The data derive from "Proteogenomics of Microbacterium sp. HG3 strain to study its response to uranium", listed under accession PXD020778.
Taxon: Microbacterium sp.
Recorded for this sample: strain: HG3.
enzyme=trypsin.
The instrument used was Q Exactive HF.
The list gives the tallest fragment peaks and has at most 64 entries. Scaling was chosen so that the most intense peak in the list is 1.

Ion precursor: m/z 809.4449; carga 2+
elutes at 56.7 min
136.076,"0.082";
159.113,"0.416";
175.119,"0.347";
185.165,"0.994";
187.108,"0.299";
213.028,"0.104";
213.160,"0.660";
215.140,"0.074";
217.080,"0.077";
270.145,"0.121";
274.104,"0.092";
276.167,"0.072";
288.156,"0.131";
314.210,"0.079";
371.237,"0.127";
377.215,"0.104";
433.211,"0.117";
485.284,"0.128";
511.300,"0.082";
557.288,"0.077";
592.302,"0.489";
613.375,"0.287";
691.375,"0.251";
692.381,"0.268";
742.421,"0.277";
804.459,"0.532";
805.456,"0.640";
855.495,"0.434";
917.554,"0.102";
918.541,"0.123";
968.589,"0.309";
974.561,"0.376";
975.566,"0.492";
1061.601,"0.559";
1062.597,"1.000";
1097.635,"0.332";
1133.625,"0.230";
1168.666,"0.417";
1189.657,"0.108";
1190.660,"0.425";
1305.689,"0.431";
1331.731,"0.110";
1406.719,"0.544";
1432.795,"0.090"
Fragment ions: a2 185.165, b2 213.160, y10 1061.601, y7 804.459, y5 592.302, y9 974.561, y1 175.119, y6 691.375, y12 1189.657, y3 377.215, y8 917.554, internal TDG 274.104, b3 314.210, b6 557.288, y2 276.167
Possible identities:
#1 VLTDGASGILVSQTTR (99%)
PTMs: none
Monoisotopic mass: 1616.8733 Da
Error: +1.2 ppm
Matched intensity: 37%
Bonds covered: 12 of 15
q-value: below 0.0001
Measured neutral mass: 1616.875 Da
Apparently also in the isolation window: SVTYAELLEKNPVR/2 at m/z 809.94, with b2 187.108, b3 288.156, y4 485.284, y5 613.375, y6 742.421, y8 968.589, y9 1097.635, y10 1168.666, y11 1331.731